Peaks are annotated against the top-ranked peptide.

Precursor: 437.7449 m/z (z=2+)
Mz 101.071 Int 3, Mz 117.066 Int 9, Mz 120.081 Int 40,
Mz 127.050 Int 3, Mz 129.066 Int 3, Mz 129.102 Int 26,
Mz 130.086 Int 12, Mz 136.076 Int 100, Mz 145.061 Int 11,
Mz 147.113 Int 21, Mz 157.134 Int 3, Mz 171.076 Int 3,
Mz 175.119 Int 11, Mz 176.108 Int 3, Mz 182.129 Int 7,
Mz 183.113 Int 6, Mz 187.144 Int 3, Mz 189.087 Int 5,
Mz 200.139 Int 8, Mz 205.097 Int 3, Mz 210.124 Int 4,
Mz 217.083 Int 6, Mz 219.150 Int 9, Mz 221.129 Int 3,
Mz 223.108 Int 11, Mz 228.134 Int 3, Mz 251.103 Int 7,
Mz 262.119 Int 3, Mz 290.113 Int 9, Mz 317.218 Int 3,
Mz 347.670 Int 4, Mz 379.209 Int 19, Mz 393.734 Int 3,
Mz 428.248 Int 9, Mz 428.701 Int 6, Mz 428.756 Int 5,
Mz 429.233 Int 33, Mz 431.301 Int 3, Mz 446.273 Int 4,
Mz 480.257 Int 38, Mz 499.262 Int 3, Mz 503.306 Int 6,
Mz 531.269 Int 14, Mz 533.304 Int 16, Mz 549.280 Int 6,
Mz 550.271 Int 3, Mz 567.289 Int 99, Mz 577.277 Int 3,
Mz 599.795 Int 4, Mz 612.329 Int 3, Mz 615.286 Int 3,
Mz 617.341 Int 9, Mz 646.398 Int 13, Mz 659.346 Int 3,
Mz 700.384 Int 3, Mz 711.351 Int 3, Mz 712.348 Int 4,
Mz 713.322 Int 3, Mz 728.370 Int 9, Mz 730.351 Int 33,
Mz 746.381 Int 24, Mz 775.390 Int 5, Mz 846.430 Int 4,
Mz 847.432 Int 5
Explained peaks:
147.11 y1 +K
317.22 y3 +GL
617.34 y5 +NW
746.38 y6 +E
615.29 b5
728.37 b6 +L
129.10 y1-H2O
130.09 y1-NH3
711.35 b6-NH3
429.23 parent-NH3 2+
Leading candidate: KENWGLK - probable
Modified residues: none; Elemental formula: C40H63N11O11; Monoisotopic mass: 873.4709 Da; Precursor mass error: +5.0 ppm; Matched intensity: 19%; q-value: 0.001; Neutral mass: 873.475 Da; Specificity: one end was not made by the enzyme

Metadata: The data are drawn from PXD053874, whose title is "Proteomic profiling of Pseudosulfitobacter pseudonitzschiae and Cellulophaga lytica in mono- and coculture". Species listed for the study: Cellulophaga lytica and Pseudosulfitobacter pseudonitzschiae. Sample conditions: material: cells from agar colonies; medium: RMAR agar (1.2% agar). Proteins were subjected to digestion with trypsin. Setup: Orbitrap Exploris 480, HCD.